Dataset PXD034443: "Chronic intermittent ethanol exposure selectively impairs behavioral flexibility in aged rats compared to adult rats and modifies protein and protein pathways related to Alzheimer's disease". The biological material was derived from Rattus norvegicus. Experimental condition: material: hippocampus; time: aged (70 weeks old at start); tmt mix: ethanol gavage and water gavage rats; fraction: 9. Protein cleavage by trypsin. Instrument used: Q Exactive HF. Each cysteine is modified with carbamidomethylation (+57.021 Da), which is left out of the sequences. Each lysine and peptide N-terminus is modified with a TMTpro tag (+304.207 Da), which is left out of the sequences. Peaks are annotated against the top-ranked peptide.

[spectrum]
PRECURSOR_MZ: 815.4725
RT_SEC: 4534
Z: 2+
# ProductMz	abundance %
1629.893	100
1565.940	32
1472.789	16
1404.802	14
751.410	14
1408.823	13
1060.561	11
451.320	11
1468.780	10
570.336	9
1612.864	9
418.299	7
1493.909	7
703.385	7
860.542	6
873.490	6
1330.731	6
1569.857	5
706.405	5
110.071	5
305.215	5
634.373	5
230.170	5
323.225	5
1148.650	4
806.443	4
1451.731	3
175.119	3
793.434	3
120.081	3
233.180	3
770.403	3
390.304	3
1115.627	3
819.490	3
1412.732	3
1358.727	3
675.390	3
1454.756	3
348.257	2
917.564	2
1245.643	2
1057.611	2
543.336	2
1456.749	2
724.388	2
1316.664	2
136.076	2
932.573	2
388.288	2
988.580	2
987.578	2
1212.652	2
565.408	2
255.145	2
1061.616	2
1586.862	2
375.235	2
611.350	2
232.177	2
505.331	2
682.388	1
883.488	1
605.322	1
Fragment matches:
451.320: y1 +K
770.403: y4 +GM(ox)D
883.488: y5 +L
1212.652: y8 +SEL
418.299: b1 +I
505.331: b2 +S
634.373: b3 +E
860.542: b5 +LL
917.564: b6 +G
706.405: y4-CH4SO
819.490: y5-CH4SO
932.573: y6-CH4SO
1061.616: y7-CH4SO
1148.650: y8-CH4SO
1115.627: b8-CH4SO
390.304: a1
305.215: whole tag
Interpretation: ISELLGM(ox)DK, probable, 90%
Modified residues: oxidation on M7
Error: +0.0 ppm
Share of listed intensity explained: 16%
Order not shown by the fragments: M7-D8
Likely also present: GFGHIGIAVPDVYEACK, 3+, precursor 814.44. Ions: y2 611.350, y3 682.388, b4 703.385, b6 873.490, b8 1057.611